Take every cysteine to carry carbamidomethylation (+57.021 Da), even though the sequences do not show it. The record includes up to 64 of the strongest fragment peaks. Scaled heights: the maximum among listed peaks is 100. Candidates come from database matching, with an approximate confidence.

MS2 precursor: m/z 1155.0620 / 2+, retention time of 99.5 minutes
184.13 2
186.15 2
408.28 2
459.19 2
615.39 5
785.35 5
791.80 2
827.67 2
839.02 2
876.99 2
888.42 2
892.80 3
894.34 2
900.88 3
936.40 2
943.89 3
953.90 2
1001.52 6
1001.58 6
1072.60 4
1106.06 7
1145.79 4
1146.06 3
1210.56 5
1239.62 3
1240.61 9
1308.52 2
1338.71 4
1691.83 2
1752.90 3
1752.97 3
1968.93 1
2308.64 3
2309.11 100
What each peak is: 459.19 (b4), 615.39 (y5), 785.35 (b7), 876.99 (y17-H3PO4++), 1001.58 (y9), 1072.60 (y10), 1106.06 (prec-H3PO4++), 1146.06 (prec-H2O++), 1210.56 (b12-H3PO4), 1239.62 (y11), 1308.52 (b12), 1752.97 (y17-H3PO4), 2309.11 (prec)
Shortlist:
1) DNQTPTQSVVS[+79.9663]APTSTLQNLK, probability 0.85
2) another sequence or form, probability 0.15
Modifications: phosphorylation on S11; Molecular formula: C93H158N27O39P; Bond coverage: 6 of 20; Order not shown by the fragments: D1-T4, P5-Q7, S8-V10, P13-T16, L17-K21

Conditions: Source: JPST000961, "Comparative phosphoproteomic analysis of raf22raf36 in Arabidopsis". Sample origin: Arabidopsis thaliana. Phosphopeptide-enriched protein digests from Arabidopsis plants analysed by LC-MS/MS on a TripleTOF 5600. Digestion was done with trypsin. The instrument in this experiment was TripleTOF 5600.